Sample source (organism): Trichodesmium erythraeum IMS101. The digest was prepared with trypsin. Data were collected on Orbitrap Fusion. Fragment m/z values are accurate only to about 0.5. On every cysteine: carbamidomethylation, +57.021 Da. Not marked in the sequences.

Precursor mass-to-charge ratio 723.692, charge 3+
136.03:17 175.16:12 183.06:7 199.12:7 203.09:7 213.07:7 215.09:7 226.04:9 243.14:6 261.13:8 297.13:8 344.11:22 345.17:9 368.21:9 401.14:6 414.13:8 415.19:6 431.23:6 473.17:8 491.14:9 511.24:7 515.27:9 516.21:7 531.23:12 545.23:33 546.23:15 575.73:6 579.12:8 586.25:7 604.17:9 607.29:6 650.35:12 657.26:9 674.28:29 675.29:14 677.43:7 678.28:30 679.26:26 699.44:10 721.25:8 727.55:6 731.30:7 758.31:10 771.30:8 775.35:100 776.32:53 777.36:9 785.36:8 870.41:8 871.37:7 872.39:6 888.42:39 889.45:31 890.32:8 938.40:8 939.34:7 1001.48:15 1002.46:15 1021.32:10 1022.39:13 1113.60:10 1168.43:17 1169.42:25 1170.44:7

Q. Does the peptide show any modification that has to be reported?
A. The answer is no.

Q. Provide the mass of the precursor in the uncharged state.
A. Taking the proton mass 1.00728 off the m/z and then multiplying by 3 gives 2168.054 Da.

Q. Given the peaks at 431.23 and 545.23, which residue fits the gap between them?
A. The interval measures 114.00 and matches asparagine (N), residue mass 114.04.

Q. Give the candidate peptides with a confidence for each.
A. YPQAAFPYTELLTENQQR
Estimated confidence: very high

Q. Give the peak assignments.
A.
  136.03 imm. Y
  175.16 y1
  243.14 b2-H2O
  261.13 b2
  414.13 y3-NH3
  431.23 y3
  511.24 b9-H2O^2
  531.23 b5
  545.23 y4
  546.23 y4 iso1
  575.73 b10-H2O^2
  607.29 y10-H2O^2
  657.26 y5-NH3
  674.28 y5
  675.29 y5 iso1
  678.28 b6
  758.31 b7-NH3 or y6-NH3
  775.35 y6 or b7
  870.41 y7-H2O or b15^2
  888.42 y7
  938.40 b8
  1001.48 y8
  1022.39 b9-NH3
  1168.43 b10